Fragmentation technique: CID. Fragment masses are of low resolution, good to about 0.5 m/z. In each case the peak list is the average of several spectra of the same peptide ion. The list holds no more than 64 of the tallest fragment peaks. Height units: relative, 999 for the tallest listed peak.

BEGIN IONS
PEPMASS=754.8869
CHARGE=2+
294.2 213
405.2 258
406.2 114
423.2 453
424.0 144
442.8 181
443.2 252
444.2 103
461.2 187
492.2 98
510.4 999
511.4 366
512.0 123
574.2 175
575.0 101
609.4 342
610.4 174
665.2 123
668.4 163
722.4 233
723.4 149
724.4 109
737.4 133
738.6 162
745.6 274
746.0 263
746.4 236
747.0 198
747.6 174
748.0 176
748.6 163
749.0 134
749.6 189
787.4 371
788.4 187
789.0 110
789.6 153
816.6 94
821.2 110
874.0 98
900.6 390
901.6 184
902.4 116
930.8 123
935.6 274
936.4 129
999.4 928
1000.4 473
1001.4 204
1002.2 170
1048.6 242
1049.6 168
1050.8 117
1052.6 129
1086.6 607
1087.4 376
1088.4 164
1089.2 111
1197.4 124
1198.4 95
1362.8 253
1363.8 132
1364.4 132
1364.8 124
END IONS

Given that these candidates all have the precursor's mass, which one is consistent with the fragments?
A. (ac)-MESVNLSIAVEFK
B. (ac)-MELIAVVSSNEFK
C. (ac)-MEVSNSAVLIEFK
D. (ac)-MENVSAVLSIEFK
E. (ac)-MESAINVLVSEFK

Answer: E
Compare the matched b and y ions: 6 for A, 6 for B, 7 for C, 5 for D and 16 for E.

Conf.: high
Ion assignments:
294.2 y2
423.2 y3
510.4 y4
609.4 y5
722.4 y6
935.6 y8
1048.6 y9
668.4 y12^2
461.2 b4
574.2 b5
787.4 b7
900.6 b8
1086.6 b10
1362.8 b12
405.2 y3-H2O
443.2 b4-H2O
746.0 precursor-H2O^2
444.2 b4-H2O iso1
511.4 y4 iso1
610.4 y5 iso1
788.4 b7 iso1
901.6 b8 iso1
936.4 y8 iso1
1049.6 y9 iso1
1087.4 b10 iso1
1363.8 b12 iso1